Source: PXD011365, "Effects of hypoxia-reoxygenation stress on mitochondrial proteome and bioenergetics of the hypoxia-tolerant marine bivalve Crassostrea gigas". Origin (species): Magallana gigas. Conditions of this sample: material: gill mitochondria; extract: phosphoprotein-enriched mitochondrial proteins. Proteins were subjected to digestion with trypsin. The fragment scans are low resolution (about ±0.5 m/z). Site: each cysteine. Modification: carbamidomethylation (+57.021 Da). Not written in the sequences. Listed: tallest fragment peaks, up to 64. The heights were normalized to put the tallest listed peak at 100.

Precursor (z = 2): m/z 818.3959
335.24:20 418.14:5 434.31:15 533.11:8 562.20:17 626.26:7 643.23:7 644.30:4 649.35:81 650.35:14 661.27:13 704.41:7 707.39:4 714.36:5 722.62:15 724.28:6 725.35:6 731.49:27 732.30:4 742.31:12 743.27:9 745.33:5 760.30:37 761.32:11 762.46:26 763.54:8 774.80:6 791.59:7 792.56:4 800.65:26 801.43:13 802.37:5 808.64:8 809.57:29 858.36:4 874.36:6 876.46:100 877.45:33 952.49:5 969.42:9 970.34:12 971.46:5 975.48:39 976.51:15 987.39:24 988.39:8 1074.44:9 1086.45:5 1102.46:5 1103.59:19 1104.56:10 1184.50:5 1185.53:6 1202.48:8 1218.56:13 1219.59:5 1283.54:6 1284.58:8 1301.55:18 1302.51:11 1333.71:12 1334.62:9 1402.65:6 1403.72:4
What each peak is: 335.24 -> y3 +TSK, 434.31 -> y4 +V, 562.20 -> y5 +Q, 649.35 -> y6 +S, 762.46 -> y7 +L, 876.46 -> y8 +N, 975.48 -> y9 +V, 1103.59 -> y10 +Q, 1218.56 -> y11 +D, 1333.71 -> y12 +D, 731.49 -> y13++ +Q, 774.80 -> y14++ +S, 418.14 -> b4, 533.11 -> b5 +D, 661.27 -> b6 +Q, 760.30 -> b7 +V, 874.36 -> b8 +N, 987.39 -> b9 +L, 1074.44 -> b10 +S, 1202.48 -> b11 +Q, 1301.55 -> b12 +V, 1402.65 -> b13 +T, 745.33 -> y7-NH3, 858.36 -> y8-H2O, 643.23 -> b6-H2O, 742.31 -> b7-H2O, 969.42 -> b9-H2O, 970.34 -> b9-NH3, 1184.50 -> b11-H2O, 1185.53 -> b11-NH3, 1283.54 -> b12-H2O, 1284.58 -> b12-NH3, 809.57 -> prec-H2O++, 650.35 -> y6 M+1, 761.32 -> b7 M+1, 763.54 -> y7 M+1, 877.45 -> y8 M+1, 971.46 -> b9-NH3 M+1, 976.51 -> y9 M+1, 988.39 -> b9 M+1, 1104.56 -> y10 M+1, 1219.59 -> y11 M+1, 1302.51 -> b12 M+1, 1334.62 -> y12 M+1, 1403.72 -> b13 M+1
Proposed peptide: SSQDDQVNLSQVTSK
Conf.: very strong
Other possibilities: none close
Chemical formula: C65H110N20O29
Calculated monoisotopic mass: 1634.7748 Da
Share of listed intensity explained: 84%
Bond coverage: 13 of 14
Protein's organism: Magallana gigas
Precursor neutral mass: 1634.777 Da
Order taken from the database: S14-K15